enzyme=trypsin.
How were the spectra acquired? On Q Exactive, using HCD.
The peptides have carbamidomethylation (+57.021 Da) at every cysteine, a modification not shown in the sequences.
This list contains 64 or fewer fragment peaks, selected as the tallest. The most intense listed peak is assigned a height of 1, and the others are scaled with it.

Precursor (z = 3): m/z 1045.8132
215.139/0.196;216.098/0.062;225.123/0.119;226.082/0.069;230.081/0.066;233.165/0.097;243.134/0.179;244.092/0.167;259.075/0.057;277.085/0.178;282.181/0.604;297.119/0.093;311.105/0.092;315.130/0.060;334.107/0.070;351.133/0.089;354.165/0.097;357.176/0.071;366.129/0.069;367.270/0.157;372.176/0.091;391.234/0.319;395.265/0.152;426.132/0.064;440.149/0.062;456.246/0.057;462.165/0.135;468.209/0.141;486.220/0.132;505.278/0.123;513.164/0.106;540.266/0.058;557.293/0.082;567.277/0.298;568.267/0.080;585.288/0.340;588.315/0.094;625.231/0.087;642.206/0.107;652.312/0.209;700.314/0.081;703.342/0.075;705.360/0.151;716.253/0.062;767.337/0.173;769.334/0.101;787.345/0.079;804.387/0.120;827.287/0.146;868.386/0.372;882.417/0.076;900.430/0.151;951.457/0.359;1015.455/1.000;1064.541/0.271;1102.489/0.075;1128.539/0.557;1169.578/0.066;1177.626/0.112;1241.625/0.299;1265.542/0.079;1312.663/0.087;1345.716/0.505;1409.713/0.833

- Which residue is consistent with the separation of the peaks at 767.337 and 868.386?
  Subtraction gives 101.049, which matches the residue mass of threonine (T) (101.048).

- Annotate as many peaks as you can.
  - 215.139: a2
- 216.098: internal EN-CO
- 225.123: b2-H2O
- 226.082: internal EN-H2O
- 243.134: b2
- 244.092: internal EN
- 259.075: internal M[+15.9949]E-H2O
- 277.085: internal M[+15.9949]E
- 282.181: internal PAL
- 297.119: internal EGQ-H2O
- 311.105: internal YM[+15.9949]
- 315.130: internal EGQ
- 334.107: internal M[+15.9949]EG
- 354.165: b3-H2O
- 357.176: internal LEN
- 366.129: internal SDY
- 372.176: b3
- 391.234: y3
- 395.265: internal PALI
- 426.132: internal DYM[+15.9949]
- 440.149: internal YM[+15.9949]E
- 456.246: internal LENV
- 462.165: internal M[+15.9949]EGQ
- 468.209: b4-H2O
- 486.220: b4
- 505.278: y4
- 513.164: internal SDYM[+15.9949]
- 557.293: a5
- 567.277: b5-H2O
- 568.267: b5-NH3
- 585.288: b5
- 588.315: y5-CH4SO
- 652.312: y5
- 700.314: b6
- 703.342: y6-CH4SO
- 705.360: y12 2+
- 767.337: y6
- 769.334: b7-H2O
- 787.345: b7
- 804.387: y7-CH4SO
- 868.386: y7
- 882.417: b8-H2O
- 900.430: b8
- 951.457: y8-CH4SO
- 1015.455: y8
- 1064.541: y9-CH4SO
- 1102.489: b10
- 1128.539: y9
- 1177.626: y10-CH4SO
- 1241.625: y10
- 1265.542: b11
- 1312.663: y11
- 1345.716: y12-CH4SO
- 1409.713: y12

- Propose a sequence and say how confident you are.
  ELENVDSLSDYM[+15.9949]EGQPALIFTDM[+15.9949]NPFK (firm, 99%)